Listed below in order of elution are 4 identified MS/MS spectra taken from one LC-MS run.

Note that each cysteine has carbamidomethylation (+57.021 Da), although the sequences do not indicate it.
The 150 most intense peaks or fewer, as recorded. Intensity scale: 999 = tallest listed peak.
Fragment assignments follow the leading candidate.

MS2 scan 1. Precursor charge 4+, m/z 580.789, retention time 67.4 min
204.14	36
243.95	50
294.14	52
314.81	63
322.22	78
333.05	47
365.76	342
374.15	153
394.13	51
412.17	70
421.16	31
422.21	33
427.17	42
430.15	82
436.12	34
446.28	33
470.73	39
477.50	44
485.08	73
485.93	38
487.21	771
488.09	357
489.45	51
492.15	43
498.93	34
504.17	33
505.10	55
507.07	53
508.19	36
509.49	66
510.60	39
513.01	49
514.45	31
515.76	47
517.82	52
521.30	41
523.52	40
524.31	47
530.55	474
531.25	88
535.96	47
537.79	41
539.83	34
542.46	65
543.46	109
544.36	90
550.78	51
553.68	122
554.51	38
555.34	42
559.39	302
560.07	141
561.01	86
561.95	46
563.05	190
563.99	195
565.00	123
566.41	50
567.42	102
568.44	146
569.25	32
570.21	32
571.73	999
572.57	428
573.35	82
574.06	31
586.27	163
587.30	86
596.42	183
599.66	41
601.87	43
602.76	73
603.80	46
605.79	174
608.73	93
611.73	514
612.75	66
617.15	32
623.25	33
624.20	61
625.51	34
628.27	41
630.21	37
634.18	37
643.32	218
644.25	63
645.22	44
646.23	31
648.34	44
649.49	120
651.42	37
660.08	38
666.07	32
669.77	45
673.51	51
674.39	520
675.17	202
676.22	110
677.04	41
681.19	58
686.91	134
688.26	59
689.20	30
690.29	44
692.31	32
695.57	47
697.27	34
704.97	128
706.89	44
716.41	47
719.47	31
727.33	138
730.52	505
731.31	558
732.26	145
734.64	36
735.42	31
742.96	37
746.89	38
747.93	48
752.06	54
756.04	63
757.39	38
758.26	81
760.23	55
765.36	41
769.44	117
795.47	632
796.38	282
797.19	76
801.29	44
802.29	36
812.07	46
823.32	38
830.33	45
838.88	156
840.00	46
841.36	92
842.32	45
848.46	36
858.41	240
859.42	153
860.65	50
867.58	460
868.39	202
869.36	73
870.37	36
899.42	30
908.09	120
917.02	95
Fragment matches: 365.76 y7++, 374.15 y3, 430.15 y8++, 487.21 y4, 530.55 b13+++, 586.27 y5, 608.73 b10++, 611.73 b16+++, 643.32 y6, 644.25 y6 13C, 649.49 b17+++, 674.39 b11++ or b6, 730.52 y7, 731.31 b12++, 795.47 b13++, 838.88 b14++, 841.36 y8-H2O, 842.32 y8-H2O 13C, 858.41 b15-H2O++, 867.58 b15++, 908.09 b16-H2O++, 917.02 b16++
Likeliest peptide: TREGN(+0.98)DLYHEMIESGVINLK selected as M+1
Confidence: 90%
Precursor neutral mass: 2319.127 Da (M+1 peak)

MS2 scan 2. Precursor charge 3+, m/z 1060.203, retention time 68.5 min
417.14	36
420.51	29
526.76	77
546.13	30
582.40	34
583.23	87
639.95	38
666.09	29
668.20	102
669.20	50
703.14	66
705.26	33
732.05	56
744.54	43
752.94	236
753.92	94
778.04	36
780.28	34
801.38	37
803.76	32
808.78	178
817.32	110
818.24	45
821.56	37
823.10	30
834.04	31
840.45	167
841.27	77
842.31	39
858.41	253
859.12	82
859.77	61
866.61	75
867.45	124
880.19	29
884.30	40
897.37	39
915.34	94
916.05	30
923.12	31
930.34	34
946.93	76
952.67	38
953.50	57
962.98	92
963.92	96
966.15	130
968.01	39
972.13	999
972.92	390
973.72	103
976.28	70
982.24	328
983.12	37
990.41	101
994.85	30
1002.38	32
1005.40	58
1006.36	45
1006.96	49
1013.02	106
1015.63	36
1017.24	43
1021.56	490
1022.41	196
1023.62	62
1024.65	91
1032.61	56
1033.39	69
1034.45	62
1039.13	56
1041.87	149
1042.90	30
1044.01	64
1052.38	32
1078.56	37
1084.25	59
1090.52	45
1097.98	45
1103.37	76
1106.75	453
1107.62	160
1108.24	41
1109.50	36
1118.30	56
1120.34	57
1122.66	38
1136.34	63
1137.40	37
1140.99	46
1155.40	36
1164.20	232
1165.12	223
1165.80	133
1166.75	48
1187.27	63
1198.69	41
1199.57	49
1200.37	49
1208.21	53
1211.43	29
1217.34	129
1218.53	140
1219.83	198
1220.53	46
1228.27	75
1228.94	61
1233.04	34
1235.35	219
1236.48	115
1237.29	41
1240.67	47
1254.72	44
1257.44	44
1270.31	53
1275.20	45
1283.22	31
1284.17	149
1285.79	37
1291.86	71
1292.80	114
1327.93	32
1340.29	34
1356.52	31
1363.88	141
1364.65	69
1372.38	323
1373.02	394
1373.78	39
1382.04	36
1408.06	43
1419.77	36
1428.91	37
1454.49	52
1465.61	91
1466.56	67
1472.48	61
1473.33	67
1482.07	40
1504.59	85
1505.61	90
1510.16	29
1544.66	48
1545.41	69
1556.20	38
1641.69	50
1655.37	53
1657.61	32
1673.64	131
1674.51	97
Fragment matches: 583.23 y10++, 668.20 y5, 669.20 y5 13C, 752.94 y13++, 817.32 y14++, 840.45 y7, 841.27 y7 13C, 962.98 y17-H2O++, 966.15 b8, 972.13 y17++, 982.24 y26+++, 1021.56 y18++, 1052.38 y9, 1106.75 y20++, 1136.34 b10, 1137.40 b10 13C, 1164.20 y21++, 1217.34 b11-H2O, 1235.35 b11, 1236.48 b11 13C, 1372.38 y24++, 1373.02 b25-H2O++ or b25-NH3++, 1504.59 y13, 1505.61 y13 13C, 1544.66 b14, 1673.64 b15, 1674.51 b15 13C
Likeliest peptide: YASICQQN(+0.98)GIVPIVEPEILPDGDHDLKR selected as M+1
Confidence: 90%
Precursor neutral mass: 3177.587 Da (M+1 peak)

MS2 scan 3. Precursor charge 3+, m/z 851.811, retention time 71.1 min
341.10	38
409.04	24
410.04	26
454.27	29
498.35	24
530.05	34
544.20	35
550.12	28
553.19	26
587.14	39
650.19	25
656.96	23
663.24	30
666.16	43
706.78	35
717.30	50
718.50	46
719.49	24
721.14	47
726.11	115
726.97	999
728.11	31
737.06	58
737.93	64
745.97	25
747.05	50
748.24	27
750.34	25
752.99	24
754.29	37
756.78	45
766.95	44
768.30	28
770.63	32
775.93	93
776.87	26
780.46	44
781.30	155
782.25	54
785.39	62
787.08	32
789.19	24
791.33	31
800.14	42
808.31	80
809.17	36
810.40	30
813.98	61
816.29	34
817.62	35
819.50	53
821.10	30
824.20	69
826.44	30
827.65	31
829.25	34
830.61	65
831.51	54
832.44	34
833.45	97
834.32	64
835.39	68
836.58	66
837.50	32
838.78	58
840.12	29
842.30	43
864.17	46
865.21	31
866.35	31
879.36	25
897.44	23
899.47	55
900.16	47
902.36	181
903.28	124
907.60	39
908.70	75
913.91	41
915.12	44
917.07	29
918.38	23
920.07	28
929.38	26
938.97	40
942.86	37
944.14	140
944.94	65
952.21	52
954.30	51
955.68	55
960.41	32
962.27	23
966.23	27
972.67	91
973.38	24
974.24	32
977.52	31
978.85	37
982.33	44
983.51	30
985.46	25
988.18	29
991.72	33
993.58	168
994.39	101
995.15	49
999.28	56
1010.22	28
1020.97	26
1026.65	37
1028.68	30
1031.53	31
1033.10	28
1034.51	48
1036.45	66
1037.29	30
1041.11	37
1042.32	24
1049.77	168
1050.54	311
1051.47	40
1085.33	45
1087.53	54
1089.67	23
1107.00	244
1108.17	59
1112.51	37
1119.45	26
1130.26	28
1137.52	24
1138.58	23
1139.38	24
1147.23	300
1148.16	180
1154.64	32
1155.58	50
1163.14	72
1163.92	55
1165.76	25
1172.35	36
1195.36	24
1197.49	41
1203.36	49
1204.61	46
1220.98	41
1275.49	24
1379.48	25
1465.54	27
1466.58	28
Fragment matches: 454.27 b4, 726.97 b21+++, 775.93 y22+++, 902.36 y8, 903.28 y8 13C, 944.14 y18++, 972.67 b19-H2O++, 993.58 y19++, 1050.54 y20++, 1087.53 y10, 1107.00 y21++, 1147.23 b22++
Likeliest peptide: LNIIIVAEGAIDKN(+0.98)GKPITSEDIK selected as M+1
Confidence: 90%
Precursor neutral mass: 2552.411 Da (M+1 peak)

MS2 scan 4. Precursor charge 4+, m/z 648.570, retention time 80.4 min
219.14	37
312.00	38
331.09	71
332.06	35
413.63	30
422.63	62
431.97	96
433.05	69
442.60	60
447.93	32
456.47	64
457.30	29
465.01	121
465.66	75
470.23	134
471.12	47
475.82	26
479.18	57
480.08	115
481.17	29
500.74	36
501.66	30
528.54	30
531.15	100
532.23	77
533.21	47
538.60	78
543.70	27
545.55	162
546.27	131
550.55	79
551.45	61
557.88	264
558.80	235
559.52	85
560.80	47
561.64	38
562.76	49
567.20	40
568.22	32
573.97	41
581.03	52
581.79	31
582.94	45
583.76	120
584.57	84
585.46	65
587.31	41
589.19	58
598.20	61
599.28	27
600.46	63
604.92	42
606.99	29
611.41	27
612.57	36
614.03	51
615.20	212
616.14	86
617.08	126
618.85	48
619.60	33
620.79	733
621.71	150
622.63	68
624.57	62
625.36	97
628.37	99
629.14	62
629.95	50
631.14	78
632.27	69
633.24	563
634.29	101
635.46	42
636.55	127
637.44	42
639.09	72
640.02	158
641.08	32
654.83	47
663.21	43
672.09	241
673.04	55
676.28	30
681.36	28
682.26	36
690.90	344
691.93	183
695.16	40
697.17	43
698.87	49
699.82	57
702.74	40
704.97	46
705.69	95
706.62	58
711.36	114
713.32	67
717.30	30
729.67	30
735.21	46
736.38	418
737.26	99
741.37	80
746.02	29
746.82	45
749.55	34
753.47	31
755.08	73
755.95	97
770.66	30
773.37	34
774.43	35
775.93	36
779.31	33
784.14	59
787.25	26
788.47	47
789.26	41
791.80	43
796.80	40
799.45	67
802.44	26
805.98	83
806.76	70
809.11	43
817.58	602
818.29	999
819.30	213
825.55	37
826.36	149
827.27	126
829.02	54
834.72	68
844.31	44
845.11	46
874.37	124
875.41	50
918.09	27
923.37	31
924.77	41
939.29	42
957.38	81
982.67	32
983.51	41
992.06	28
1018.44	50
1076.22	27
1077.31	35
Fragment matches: 480.08 y4, 481.17 y4 13C, 615.20 y10++, 625.36 b10++, 628.37 b5, 672.09 y11++, 736.38 y12++, 818.29 y13++, 826.36 b7-H2O, 874.37 y14++, 957.38 b8
Likeliest peptide: AKELWDTLYQ(+0.98)LETDKFEFGEK
Confidence: 95%
Precursor neutral mass: 2590.251 Da

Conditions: Digestion: trypsin. Fragmentation mode: CID. Fragment masses are of low resolution, good to about 0.5 m/z.